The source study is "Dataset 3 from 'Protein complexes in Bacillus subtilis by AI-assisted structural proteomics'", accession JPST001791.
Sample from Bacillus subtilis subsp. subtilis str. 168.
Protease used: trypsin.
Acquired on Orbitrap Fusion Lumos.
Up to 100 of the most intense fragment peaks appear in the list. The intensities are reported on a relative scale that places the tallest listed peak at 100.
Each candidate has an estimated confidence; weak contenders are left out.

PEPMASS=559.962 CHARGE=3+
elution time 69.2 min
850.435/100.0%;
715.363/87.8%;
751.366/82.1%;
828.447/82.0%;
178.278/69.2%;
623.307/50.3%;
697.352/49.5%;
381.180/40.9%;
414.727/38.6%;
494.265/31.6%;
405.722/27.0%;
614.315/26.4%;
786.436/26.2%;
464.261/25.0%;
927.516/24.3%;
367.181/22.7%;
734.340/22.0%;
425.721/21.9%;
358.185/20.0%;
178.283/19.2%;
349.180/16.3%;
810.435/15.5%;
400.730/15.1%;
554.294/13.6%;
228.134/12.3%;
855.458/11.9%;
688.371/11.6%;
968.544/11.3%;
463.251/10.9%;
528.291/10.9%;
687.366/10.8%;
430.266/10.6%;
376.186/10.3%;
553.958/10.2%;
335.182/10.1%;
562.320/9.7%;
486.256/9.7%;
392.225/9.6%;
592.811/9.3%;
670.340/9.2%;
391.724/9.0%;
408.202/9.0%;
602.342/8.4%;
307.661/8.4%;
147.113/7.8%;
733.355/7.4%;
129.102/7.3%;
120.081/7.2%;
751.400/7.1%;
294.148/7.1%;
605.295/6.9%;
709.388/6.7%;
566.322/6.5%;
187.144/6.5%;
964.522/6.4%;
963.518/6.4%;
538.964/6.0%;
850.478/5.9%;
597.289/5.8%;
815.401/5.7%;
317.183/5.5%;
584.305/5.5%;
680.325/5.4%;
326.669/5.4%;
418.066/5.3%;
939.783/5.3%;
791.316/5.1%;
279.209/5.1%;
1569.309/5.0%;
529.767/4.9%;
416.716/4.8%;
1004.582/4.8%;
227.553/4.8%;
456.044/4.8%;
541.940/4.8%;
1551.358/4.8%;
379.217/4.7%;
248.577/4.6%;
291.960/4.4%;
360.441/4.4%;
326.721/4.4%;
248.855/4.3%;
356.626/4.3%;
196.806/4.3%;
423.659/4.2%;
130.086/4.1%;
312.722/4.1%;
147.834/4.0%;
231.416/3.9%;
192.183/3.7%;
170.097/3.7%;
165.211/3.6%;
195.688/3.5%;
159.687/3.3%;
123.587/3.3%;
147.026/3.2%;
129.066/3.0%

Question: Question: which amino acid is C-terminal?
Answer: Lysine, written K.

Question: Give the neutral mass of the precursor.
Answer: The expression (m/z − 1.00728) × 3 evaluates to 1676.864 Da.

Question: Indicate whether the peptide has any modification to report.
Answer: Yes, it bears oxidation on M13.

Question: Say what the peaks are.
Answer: 129.102 (y1-H2O), 130.086 (y1-NH3), 147.113 (y1), 228.134 (internal VQ), 294.148 (y2), 307.661 (b5++), 317.183 (y3-CH4SO), 349.180 (b6-H2O++), 358.185 (b6++), 367.181 (y6-H2O++), 376.186 (y6++), 381.180 (y3), 405.722 (b7-H2O++), 414.727 (b7++), 416.716 (y7-H2O++), 425.721 (y7++), 430.266 (y4-CH4SO), 464.261 (b8++), 486.256 (b4), 494.265 (y4), 528.291 (b9++), 553.958 (precursor-H2O+++), 554.294 (precursor-H2O+++ 13C), 584.305 (b10-NH3++), 592.811 (b10++), 597.289 (b5-NH3), 605.295 (y5-H2O), 614.315 (b5), 623.307 (y5), 687.366 (a6), 697.352 (b6-H2O), 715.363 (b6), 733.355 (y6-H2O), 734.340 (y6-NH3), 751.366 (y6), 786.436 (y7-CH4SO), 810.435 (b7-H2O), 828.447 (b7), 850.435 (y7), 927.516 (b8), 963.518 (y8), 964.522 (y8 13C)

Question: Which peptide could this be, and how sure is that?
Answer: KDELQTIVQELSM(ox)K (99%)

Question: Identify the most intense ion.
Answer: The peak at m/z 850.435 is y7: the last 7 residues (VQELSMK), charge 1+.

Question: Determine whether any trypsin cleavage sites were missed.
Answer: 1: after K1.

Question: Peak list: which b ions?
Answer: b4, b5, b6, b7, b8, b9 and b10.

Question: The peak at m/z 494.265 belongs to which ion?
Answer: The ion at m/z 494.265 is y4, corresponding to the last 4 residues (LSMK), charge 1+.